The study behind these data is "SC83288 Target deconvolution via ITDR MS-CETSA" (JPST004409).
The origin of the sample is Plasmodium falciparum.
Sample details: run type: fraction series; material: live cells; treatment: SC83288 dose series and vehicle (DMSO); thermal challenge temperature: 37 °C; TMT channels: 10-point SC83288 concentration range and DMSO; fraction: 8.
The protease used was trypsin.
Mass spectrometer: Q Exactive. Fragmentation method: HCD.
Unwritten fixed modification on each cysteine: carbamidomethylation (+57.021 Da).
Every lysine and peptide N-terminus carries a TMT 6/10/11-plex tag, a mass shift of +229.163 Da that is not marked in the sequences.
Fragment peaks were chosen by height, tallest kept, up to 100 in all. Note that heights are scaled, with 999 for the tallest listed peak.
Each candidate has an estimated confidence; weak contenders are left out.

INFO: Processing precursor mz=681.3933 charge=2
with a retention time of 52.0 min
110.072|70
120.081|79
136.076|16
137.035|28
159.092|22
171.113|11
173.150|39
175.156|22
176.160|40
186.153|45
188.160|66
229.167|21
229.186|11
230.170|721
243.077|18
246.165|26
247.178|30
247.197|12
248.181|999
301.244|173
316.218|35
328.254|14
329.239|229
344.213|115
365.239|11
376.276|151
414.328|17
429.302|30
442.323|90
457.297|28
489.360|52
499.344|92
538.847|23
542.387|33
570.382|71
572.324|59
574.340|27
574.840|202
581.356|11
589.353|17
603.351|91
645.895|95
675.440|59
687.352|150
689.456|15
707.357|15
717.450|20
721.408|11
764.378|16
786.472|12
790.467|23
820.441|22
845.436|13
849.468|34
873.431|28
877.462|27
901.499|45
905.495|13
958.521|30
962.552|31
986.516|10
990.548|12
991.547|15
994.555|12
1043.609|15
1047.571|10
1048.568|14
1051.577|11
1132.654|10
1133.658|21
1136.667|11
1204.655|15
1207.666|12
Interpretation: NIDDWLK 0.99
Elemental formula: C57[13C]8H102N12[15N]2O17 | Monoisotopic mass: 1360.7756 Da | Share of listed intensity explained: 33% | Taxon: Plasmodium falciparum | Observed mass: 1360.772 Da
Assigned peaks: 159.092 -> immonium W; 230.170 -> tag ion; 316.218 -> a1; 344.213 -> b1; 376.276 -> y1; 429.302 -> a2; 457.297 -> b2; 489.360 -> y2; 572.324 -> b3; 675.440 -> y3; 687.352 -> b4; 790.467 -> y4; 845.436 -> a5; 873.431 -> b5; 905.495 -> y5; 958.521 -> a6; 986.516 -> b6